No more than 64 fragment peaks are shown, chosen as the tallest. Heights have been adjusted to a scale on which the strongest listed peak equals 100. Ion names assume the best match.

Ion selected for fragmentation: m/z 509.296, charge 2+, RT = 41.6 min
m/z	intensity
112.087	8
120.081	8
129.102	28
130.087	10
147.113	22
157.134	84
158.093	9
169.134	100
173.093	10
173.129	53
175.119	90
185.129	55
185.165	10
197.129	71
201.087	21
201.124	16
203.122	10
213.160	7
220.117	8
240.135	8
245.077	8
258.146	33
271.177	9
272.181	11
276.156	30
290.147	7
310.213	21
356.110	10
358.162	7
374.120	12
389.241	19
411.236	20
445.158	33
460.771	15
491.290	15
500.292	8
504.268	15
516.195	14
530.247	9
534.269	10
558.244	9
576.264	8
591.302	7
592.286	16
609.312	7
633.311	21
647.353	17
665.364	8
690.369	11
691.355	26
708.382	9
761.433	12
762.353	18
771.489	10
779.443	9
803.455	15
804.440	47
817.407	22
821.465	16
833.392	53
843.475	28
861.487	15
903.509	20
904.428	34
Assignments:
175.119: y1
290.147: y2
609.312: y4
708.382: y5
821.465: y6
411.236: y6++
460.771: y7++
197.129: b2
310.213: b3
843.475: b7
158.093: y1-NH3
591.302: y4-H2O
592.286: y4-NH3
690.369: y5-H2O
691.355: y5-NH3
803.455: y6-H2O
804.440: y6-NH3
903.509: y7-NH3
169.134: a2
500.292: precursor-H2O++
534.269: internal VYRD
112.087: immonium R-NH3
Best candidate: PVIVYRDR
Conf.: 0.99
Next best: n/a
Modifications: none
Chemical formula: C46H76N14O12
Theoretical neutral mass: 1016.5767 Da
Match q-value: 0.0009
Neutral mass: 1016.577 Da

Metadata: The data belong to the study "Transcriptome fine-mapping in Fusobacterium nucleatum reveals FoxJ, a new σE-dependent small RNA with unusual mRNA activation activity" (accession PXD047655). Sample organism: Fusobacterium nucleatum subsp. nucleatum ATCC 23726. Conditions of this sample: strain: ATCC 23726; material: cells; genome: NZ_CP028109.1. enzyme=trypsin. Instrument: Orbitrap Fusion (fragmentation by HCD).